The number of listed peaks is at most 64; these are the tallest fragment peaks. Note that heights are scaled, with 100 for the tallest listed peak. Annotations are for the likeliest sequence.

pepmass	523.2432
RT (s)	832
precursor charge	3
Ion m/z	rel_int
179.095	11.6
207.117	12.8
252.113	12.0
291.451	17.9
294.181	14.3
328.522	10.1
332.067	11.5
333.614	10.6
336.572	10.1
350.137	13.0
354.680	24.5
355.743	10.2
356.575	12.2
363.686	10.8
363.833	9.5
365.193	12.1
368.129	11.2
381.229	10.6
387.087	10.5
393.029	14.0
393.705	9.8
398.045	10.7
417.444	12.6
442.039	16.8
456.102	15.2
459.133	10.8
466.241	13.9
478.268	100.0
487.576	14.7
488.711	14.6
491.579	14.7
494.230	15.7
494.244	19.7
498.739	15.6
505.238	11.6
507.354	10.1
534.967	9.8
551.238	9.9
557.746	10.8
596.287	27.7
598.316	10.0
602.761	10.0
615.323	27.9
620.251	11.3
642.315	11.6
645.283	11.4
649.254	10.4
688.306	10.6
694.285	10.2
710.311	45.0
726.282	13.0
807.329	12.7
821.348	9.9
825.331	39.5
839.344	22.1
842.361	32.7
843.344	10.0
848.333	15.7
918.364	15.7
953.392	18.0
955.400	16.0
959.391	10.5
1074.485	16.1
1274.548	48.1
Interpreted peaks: 478.268: y4, 1274.548: b12, 710.311: b7, 825.331: b8, 615.323: y5, 953.392: b9, 1074.485: y9, 494.230: b5, 294.181: y2, 466.241: a5, 807.329: b8-H2O, 365.193: b4, 252.113: b3, 363.686: y6-NH3++
Top candidate: GGHLETDDQHPSFK
Probability correct: 0.99
Not ruled out: none
Modifications: none | Formula: C67H98N20O24 | Calculated monoisotopic mass: 1566.7063 Da | Mass error: +0.9 ppm | Intensity explained: 37% | Backbone bonds with an ion: 8 of 13 | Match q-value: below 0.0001 | Neutral mass: 1566.708 Da

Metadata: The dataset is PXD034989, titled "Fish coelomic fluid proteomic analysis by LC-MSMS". The protein sample was treated with trypsin for digestion. Instrument used: timsTOF Pro.